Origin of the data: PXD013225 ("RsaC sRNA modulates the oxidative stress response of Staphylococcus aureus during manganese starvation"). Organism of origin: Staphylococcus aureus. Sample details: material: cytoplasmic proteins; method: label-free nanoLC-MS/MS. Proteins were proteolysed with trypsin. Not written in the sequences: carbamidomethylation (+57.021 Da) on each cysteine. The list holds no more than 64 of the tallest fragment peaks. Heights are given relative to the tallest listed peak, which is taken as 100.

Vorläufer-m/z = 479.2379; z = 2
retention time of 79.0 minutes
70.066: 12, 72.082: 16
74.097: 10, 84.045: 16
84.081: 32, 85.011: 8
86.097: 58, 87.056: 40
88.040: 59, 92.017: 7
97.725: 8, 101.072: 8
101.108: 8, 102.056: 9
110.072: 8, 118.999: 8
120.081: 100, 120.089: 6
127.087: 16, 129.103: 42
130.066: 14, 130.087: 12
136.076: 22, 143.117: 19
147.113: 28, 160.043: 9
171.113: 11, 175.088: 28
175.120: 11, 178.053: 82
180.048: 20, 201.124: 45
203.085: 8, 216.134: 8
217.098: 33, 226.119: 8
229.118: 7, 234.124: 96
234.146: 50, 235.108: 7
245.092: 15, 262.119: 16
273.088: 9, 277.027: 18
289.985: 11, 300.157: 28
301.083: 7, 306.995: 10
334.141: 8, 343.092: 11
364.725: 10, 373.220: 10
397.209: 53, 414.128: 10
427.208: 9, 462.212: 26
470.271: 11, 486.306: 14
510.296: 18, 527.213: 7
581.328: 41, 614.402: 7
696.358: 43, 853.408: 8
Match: NFDALYSK
ID confidence: confident, 99%
Could also be: -
PTMs: none
Elemental formula: C44H64N10O14
Monoisotopic mass: 956.4603 Da
Share of listed intensity explained: 56%
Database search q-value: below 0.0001
Precursor neutral mass: 956.461 Da
Order taken from the database: N1-F2
Fragment assignments:
70.066: 12 none, 72.082: 16 none
74.097: 10 none, 84.045: 16 none
84.081: 32 imm. K-NH3, 85.011: 8 none
86.097: 58 imm. L/I, 87.056: 40 a1
88.040: 59 imm. D, 92.017: 7 none
97.725: 8 none, 101.072: 8 none
101.108: 8 imm. K, 102.056: 9 none
110.072: 8 none, 118.999: 8 none
120.081: 100 imm. F, 120.089: 6 none
127.087: 16 none, 129.103: 42 y1-H2O
130.066: 14 none, 130.087: 12 y1-NH3
136.076: 22 imm. Y, 143.117: 19 none
147.113: 28 y1, 160.043: 9 none
171.113: 11 none, 175.088: 28 none
175.120: 11 none, 178.053: 82 none
180.048: 20 none, 201.124: 45 none
203.085: 8 none, 216.134: 8 y2-H2O
217.098: 33 none, 226.119: 8 none
229.118: 7 none, 234.124: 96 a2
234.146: 50 y2, 235.108: 7 none
245.092: 15 b2-NH3, 262.119: 16 b2
273.088: 9 none, 277.027: 18 none
289.985: 11 none, 300.157: 28 DAL internal
301.083: 7 none, 306.995: 10 none
334.141: 8 FDA internal, 343.092: 11 none
364.725: 10 none, 373.220: 10 none
397.209: 53 y3, 414.128: 10 none
427.208: 9 none, 462.212: 26 none
470.271: 11 none, 486.306: 14 none
510.296: 18 y4, 527.213: 7 none
581.328: 41 y5, 614.402: 7 none
696.358: 43 y6, 853.408: 8 none